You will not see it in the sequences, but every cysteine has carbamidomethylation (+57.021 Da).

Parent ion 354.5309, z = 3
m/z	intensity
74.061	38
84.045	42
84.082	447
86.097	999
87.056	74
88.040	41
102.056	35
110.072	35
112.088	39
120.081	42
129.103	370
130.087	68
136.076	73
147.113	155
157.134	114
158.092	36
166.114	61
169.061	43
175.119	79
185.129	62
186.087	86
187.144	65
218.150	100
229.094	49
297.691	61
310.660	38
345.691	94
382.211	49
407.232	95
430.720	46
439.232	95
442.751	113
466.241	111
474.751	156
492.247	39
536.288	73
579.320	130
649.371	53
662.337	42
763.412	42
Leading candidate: LANNIM[+15.9949]NKK
Estimated confidence: secure, 99%
Mods: oxidation on M6
Formula: C44H80N14O14S
Calculated monoisotopic mass: 1060.5699 Da
Mass error: +0.9 ppm
Matched intensity: 76%
Cleavages seen: 6 of 8
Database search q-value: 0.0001
Protein match: ATP-dependent RNA helicase MSS116, mitochondrial (MSS116, P15424)
Protein positions: 315-323
Measured neutral mass: 1060.571 Da
Residues whose order the peaks leave open: M6-K8
Peaks accounted for:
mz,ion
74.061,y1++
84.082,K-NH3 immonium
86.097,L/I immonium
87.056,N immonium
129.103,y1-H2O
130.087,y1-NH3
147.113,y1
157.134,a2
158.092,int. AN-CO
185.129,b2
186.087,int. AN
229.094,int. NN
382.211,y6++
407.232,y7-CH4SO++
430.720,y7-NH3++
439.232,y7++
442.751,y8-CH4SO++
466.241,y8-NH3++
474.751,y8++
536.288,y4
649.371,y5
763.412,y6

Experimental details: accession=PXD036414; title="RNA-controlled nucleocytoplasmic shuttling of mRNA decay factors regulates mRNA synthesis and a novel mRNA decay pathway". The sample was sourced from Saccharomyces cerevisiae. Sample conditions: treatment: anti-FLAG pull-down (bait Xrn1-FLAG); extract: SDS-PAGE in-gel tryptic digest. Proteolytic enzyme: trypsin. MS2 spectra: HCD, acquired on Q Exactive.